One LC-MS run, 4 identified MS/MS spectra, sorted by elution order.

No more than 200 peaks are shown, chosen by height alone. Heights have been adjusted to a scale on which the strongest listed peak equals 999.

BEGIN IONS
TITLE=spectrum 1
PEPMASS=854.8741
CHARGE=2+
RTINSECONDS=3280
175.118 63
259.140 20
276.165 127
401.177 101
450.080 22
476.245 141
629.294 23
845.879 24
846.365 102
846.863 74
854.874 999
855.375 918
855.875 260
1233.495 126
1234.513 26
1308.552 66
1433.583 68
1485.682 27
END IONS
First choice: REDVEAASEMDAETR, strong, 90%
What each peak is: 175.118 [y1] | 259.140 [y2-NH3] | 276.165 [y2] | 401.177 [b3] | 476.245 [y4] | 629.294 [b5] | 846.365 [parent-NH3^2] | 846.863 [parent-NH3^2 M+1] | 854.874 [parent^2] | 855.375 [parent^2 M+1] | 855.875 [parent^2 M+2] | 1233.495 [b11] | 1433.583 [b13]

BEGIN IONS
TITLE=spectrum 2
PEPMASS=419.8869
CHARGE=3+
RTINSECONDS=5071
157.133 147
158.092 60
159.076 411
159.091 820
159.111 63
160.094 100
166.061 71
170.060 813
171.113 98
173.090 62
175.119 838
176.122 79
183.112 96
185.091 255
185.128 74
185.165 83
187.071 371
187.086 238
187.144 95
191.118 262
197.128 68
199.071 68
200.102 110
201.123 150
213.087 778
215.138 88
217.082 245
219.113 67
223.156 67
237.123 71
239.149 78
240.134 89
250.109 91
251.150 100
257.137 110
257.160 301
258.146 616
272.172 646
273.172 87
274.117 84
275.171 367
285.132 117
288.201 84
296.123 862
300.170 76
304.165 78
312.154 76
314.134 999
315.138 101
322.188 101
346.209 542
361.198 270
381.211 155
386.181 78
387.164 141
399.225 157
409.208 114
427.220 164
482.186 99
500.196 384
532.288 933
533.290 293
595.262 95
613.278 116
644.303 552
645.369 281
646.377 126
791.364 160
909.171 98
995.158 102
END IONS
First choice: ADPDTIIWAQK, very strong, 99%
What each peak is: 159.076 [a2] | 159.091 [immonium W] | 160.094 [immonium W M+1] | 187.071 [b2] | 257.160 [y2-H2O] | 258.146 [y2-NH3] | 275.171 [y2] | 296.123 [internal-PDT-H2O] | 314.134 [internal-PDT] | 315.138 [internal-PDT M+1] | 346.209 [y3] | 386.181 [internal-WAQ] | 427.220 [internal-PDTI] | 482.186 [b5-H2O] | 500.196 [b5] | 532.288 [y4] | 533.290 [y4 M+1] | 595.262 [b6-H2O] | 613.278 [b6] | 645.369 [y5] | 646.377 [y5 M+1]

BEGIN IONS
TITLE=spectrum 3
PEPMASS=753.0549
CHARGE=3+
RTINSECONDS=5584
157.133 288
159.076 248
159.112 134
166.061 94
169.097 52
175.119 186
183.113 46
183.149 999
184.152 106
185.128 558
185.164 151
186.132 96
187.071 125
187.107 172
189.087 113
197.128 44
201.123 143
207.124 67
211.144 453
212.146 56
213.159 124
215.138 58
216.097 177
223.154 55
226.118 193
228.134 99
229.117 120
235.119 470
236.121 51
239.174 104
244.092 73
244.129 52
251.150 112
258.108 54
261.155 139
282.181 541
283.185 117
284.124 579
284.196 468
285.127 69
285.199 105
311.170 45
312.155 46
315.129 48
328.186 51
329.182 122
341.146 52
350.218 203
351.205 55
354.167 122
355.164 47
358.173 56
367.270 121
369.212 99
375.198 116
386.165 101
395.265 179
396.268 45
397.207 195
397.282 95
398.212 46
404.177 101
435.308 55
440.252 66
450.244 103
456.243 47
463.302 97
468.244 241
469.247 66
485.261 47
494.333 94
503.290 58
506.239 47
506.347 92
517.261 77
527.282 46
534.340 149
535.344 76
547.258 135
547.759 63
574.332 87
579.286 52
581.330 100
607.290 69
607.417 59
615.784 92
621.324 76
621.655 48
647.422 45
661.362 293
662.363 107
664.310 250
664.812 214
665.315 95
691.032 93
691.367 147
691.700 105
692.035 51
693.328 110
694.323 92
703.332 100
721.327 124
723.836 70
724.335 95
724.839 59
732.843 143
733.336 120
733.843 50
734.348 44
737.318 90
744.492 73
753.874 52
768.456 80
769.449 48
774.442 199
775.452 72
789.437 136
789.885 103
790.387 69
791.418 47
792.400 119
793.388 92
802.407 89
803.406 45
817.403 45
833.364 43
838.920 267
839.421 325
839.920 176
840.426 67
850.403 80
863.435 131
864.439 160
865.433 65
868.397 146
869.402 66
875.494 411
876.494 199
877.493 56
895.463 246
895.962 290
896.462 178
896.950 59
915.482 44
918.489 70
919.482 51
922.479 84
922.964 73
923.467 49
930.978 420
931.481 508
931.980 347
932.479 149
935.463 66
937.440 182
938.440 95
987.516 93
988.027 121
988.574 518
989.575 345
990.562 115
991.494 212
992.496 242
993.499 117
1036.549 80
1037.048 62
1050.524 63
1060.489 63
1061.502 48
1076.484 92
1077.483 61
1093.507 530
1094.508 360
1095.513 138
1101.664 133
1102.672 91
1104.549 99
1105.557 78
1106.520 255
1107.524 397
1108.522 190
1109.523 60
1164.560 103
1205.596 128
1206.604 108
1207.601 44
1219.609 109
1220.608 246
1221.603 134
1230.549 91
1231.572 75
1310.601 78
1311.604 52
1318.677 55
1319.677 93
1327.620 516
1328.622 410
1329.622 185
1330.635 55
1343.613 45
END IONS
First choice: DAPIAIVLHPHPQFGGTMNNK, very strong, 99%
What each peak is: 159.076 [a2] | 187.071 [b2] | 216.097 [internal-GGT] | 244.129 [y2-NH3] | 261.155 [y2] | 282.181 [internal-API] | 283.185 [internal-API M+1] | 284.124 [b3] | 284.196 [internal-AIV] | 285.127 [b3 M+1] | 285.199 [internal-AIV M+1] | 350.218 [internal-VLH] | 358.173 [y3-NH3] | 369.212 [a4] | 375.198 [y3] | 395.265 [internal-PIAI] | 396.268 [internal-PIAI M+1] | 397.207 [b4] | 397.282 [internal-IAIV] | 398.212 [b4 M+1] | 440.252 [a5] | 463.302 [internal-IVLH] | 468.244 [b5] | 469.247 [b5 M+1] | 485.261 [internal-LHPH] | 494.333 [internal-PIAIV] | 506.239 [y4] | 547.258 [y10^2] | 547.759 [y10^2 M+1] | 581.330 [b6] | 607.290 [y5] | 607.417 [internal-PIAIVL] | 615.784 [y11^2] | 664.310 [y6] | 665.315 [y6 M+1] | 691.032 [y19^3] | 691.367 [y19^3 M+1] | 691.700 [y19^3 M+2] | 692.035 [y19^3 M+3] | 721.327 [y7] | 723.836 [y13-H2O^2] | 724.335 [y13-NH3^2] | 724.839 [y13-NH3^2 M+1] | 732.843 [y13^2] | 838.920 [y15^2] | 839.421 [y15^2 M+1] | 839.920 [y15^2 M+2] | 840.426 [y15^2 M+3] | 868.397 [y8] | 869.402 [y8 M+1] | 895.463 [y16^2] | 895.962 [y16^2 M+1] | 896.462 [y16^2 M+2] | 930.978 [y17^2] | 931.481 [y17^2 M+1] | 931.980 [y17^2 M+2] | 932.479 [y17^2 M+3] | 987.516 [y18^2] | 1076.484 [y10-NH3] | 1077.483 [y10-NH3 M+1] | 1093.507 [y10] | 1094.508 [y10 M+1] | 1095.513 [y10 M+2] | 1310.601 [y12-NH3] | 1311.604 [y12-NH3 M+1] | 1327.620 [y12] | 1328.622 [y12 M+1] | 1329.622 [y12 M+2] | 1330.635 [y12 M+3]

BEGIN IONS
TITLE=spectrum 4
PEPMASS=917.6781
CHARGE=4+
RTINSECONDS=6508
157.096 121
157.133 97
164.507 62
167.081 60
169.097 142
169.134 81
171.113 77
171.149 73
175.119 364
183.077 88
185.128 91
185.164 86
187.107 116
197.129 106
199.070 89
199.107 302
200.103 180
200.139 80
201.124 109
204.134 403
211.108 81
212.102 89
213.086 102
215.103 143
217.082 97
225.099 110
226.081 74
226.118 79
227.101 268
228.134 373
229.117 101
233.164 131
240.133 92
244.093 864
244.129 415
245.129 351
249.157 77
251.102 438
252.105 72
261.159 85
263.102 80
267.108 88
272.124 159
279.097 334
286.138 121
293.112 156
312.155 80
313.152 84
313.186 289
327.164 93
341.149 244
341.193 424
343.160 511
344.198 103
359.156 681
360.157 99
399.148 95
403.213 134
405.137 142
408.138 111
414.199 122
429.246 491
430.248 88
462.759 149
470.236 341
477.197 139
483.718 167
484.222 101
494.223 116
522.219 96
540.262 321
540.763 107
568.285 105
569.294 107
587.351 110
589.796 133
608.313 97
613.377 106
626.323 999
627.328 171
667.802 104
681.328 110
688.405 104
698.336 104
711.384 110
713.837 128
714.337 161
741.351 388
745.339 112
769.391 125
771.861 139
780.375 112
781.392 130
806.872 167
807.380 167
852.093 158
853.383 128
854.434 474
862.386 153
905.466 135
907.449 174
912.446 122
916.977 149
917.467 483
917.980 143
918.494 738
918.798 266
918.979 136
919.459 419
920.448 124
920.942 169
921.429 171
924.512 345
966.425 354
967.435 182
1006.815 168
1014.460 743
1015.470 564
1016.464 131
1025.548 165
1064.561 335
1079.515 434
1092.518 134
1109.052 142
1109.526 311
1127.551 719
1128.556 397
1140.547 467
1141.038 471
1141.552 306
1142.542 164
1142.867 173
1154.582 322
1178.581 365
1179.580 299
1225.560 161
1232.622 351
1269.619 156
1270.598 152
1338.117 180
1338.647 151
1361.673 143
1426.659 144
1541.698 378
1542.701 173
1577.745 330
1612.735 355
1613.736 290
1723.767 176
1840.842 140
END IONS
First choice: SGVDYEPFVHSPEGDLVVQADGNQLC(cam)LDGVEHGK, strong, 90%
What each peak is: 187.107 [y2-NH3] | 204.134 [y2] | 226.118 [b3-H2O] | 244.093 [internal-ADG] | 244.129 [b3] | 272.124 [internal-GVD] | 286.138 [internal-GDL] | 341.149 [b4-H2O] | 341.193 [y3] | 344.198 [internal-PFV] | 359.156 [b4] | 360.157 [b4 M+1] | 399.148 [internal-PEGD] | 408.138 [internal-DYE] | 414.199 [internal-VQAD] | 470.236 [y4] | 494.223 [a5] | 522.219 [b5] | 568.285 [internal-PFVHS] | 608.313 [y6-H2O] | 626.323 [y6] | 627.328 [y6 M+1] | 713.837 [y13^2] | 714.337 [y13^2 M+1] | 741.351 [y7] | 806.872 [y15^2] | 807.380 [y15^2 M+1] | 854.434 [y8] | 862.386 [y16-NH3^2] | 1014.460 [y9] | 1015.470 [y9 M+1] | 1016.464 [y9 M+2] | 1109.526 [y10-H2O] | 1127.551 [y10] | 1128.556 [y10 M+1] | 1426.659 [y13] | 1541.698 [y14] | 1542.701 [y14 M+1] | 1612.735 [y15] | 1613.736 [y15 M+1] | 1723.767 [y16-NH3]

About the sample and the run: Organisms in this study: Alteromonas macleodii and Ruegeria pomeroyi DSS-3. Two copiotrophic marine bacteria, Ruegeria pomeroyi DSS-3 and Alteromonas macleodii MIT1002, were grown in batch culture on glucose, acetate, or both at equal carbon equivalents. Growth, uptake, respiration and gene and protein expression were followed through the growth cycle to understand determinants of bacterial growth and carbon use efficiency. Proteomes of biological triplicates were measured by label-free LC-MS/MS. The sample: strain: DSS-3; material: cells; medium: acetate. The sample was digested using trypsin. Measurements were performed with Orbitrap Fusion as the instrument.